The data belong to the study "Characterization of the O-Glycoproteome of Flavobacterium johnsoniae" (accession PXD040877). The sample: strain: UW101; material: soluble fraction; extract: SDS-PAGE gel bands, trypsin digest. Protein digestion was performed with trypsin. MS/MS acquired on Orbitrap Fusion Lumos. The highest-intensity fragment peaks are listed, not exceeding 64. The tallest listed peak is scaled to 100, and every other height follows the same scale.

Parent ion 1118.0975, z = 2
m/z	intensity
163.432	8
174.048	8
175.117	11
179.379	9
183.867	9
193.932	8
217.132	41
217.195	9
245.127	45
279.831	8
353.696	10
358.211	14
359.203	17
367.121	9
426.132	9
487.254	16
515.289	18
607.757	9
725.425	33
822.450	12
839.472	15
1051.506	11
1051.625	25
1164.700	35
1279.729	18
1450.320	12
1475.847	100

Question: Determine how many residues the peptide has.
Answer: Residue count: 21.

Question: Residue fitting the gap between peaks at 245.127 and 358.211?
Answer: The gap amounts to 113.084; the matching residue is leucine or isoleucine (L/I) at residue mass 113.084.

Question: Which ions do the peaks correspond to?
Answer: 175.117 [y1 +R] | 359.203 [y3 +PS] | 515.289 [y5 +GV] | 725.425 [y7 +PL] | 839.472 [y8 +N] | 1051.625 [y10 +VL] | 1164.700 [y11 +I] | 1279.729 [y12 +D] | 1475.847 [y14 +PV] | 245.127 [b2 +PF] | 358.211 [b3 +L] | 487.254 [b4 +E] | 822.450 [y8-NH3] | 217.132 [a2]

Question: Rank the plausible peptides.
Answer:
* PFLEDGTPVDIVLNPLGVPSR (99%)

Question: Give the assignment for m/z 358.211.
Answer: The ion b3 gives the peak at m/z 358.211; it corresponds to the first 3 residues (PFL), charge 1+.